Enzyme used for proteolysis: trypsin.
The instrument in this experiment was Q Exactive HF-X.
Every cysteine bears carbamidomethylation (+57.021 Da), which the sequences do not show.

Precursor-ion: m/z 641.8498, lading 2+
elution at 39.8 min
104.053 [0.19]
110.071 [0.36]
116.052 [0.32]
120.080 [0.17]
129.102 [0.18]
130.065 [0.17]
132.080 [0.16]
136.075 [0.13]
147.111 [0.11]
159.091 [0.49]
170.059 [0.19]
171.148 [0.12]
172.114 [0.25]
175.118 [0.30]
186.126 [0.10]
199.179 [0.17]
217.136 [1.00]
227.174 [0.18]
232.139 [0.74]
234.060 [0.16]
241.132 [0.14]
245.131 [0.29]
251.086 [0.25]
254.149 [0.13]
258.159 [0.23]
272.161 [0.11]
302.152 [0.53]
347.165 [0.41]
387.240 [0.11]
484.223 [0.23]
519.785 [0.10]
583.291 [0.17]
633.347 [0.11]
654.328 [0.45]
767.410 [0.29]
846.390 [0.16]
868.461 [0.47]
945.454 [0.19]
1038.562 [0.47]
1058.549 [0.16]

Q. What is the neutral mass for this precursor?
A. Take the m/z, subtract 1.00728, multiply what remains by 2, and you get 1281.685 Da.

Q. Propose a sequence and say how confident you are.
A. MIGLTIAVHN[+0.9840]GR
Estimated confidence: 99%

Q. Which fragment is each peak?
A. 104.053 [imm. M] | 110.071 [imm. H] | 175.118 [y1] | 217.136 [a2] | 232.139 [y2] | 245.131 [b2] | 254.149 [int GLT-H2O] | 272.161 [int GLT] | 302.152 [b3] | 347.165 [y3] | 484.223 [y4] | 519.785 [y10++] | 583.291 [y5] | 654.328 [y6] | 767.410 [y7] | 868.461 [y8] | 1038.562 [y10]

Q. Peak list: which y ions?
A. y1, y2, y3, y4, y5, y6, y7, y8 and y10.

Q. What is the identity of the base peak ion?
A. m/z 217.136 is due to a2, that is, the first 2 residues (MI), charge 1+, minus CO.

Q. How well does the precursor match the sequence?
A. Against the calculated m/z of 641.8504, the error is -1.0 ppm.

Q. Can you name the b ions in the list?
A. b2 and b3.